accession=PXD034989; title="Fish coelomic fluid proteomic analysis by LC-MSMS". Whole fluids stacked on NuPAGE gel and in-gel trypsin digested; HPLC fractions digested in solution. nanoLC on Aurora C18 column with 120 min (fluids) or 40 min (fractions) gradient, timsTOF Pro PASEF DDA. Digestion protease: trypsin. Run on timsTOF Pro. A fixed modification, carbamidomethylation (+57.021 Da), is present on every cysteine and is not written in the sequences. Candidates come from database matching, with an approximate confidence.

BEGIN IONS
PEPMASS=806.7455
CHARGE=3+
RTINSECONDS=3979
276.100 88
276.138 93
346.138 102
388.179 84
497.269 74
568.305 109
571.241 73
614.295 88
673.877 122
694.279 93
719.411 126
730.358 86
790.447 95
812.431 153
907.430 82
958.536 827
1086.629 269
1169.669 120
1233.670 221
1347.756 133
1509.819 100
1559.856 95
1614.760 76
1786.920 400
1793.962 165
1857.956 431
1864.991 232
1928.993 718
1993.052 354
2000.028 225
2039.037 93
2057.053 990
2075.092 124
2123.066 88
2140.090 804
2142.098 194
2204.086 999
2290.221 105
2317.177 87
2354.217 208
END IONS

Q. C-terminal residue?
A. Lysine (K).

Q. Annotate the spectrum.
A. y7 at 719.411, y8 +A at 790.447, y10 +PA at 958.536, y11 +K at 1086.629, y12 +M[+15.9949] at 1233.670, y13^2 +I at 673.877, y14 +Y at 1509.819, y15^2 +N at 812.431, y16 +Y at 1786.920, y17 +A at 1857.956, y18 +A at 1928.993, y19 +A at 2000.028, y20 +G at 2057.053, y21 +M[+15.9949] at 2204.086, y22 +L at 2317.177, y12-CH4SO at 1169.669, y15-CH4SO at 1559.856, y17-CH4SO at 1793.962, y18-CH4SO at 1864.991, y20-CH4SO at 1993.052, y20-H2O at 2039.037, y21-CH4SO at 2140.090, b6-CH4SO at 497.269, b7-CH4SO at 568.305, b7-H2O at 614.295, b21-H2O at 2123.066, int(M[+15.9949]GA) at 276.100, int(M[+15.9949]K) at 276.138

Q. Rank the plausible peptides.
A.
1) TLM[+15.9949]GAAAYNYIM[+15.9949]KPAASGALIMK (prob. 99%)

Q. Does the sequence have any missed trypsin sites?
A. No missed sites.

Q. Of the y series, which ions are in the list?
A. y7, y8, y10, y11, y12, y13, y14, y15, y16, y17, y18, y19, y20, y21 and y22.

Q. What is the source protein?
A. Vitellogenin (LOC100136426, A0A1S3P927, Salmo salar), residues 213 to 235.

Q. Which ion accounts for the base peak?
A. The signal at m/z 2204.086 is annotated y21: the last 21 residues (MGAAAYNYIMKPAASGALIMK), charge 1+.